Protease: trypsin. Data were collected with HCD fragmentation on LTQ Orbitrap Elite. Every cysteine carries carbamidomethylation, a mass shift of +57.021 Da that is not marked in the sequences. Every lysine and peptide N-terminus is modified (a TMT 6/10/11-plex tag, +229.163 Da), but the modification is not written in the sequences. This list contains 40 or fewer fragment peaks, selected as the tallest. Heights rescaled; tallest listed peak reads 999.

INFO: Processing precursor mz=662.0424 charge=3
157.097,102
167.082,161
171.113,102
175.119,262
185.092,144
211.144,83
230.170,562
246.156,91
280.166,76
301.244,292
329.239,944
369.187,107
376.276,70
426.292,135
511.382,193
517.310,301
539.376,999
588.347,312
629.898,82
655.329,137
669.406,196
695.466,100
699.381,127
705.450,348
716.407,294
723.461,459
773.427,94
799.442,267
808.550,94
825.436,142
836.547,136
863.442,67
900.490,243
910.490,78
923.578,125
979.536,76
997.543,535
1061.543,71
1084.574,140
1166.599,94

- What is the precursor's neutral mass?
  1983.105 Da; that is (m/z − 1.00728) times 3.

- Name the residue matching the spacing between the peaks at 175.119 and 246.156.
  The gap comes to 71.037. The residue that fits is alanine (A), residue mass 71.037.

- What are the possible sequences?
  1. VPLPSLSPTM[Oxidation]QAGTIAR [0.99]

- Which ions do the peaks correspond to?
  175.119 is y1, 246.156 is y2, 517.310 is y5, 588.347 is y6, 716.407 is y7, 863.442 is y8, 1061.543 is y10, 329.239 is b1, 426.292 is b2, 539.376 is b3, 723.461 is b5, 836.547 is b6, 923.578 is b7, 699.381 is y7-NH3, 799.442 is y8-CH4SO, 900.490 is y9-CH4SO, 997.543 is y10-CH4SO, 1084.574 is y11-CH4SO, 705.450 is b5-H2O, 301.244 is a1, 511.382 is a3, 695.466 is a5, 808.550 is a6, 157.097 is internal PS-CO, 167.082 is internal PS-H2O, 185.092 is internal PS, 211.144 is internal PL, 230.170 is cleaved tag

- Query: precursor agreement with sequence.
  Error +1.4 ppm vs. calculated m/z 662.0415.

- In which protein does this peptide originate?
  Dihydrolipoyllysine-residue acetyltransferase component of pyruvate dehydrogenase complex, mitochondrial (Dlat, Q8BMF4), residues 93 to 109.

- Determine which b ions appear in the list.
  b1, b2, b3, b5, b6 and b7.

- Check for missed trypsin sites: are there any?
  No, none.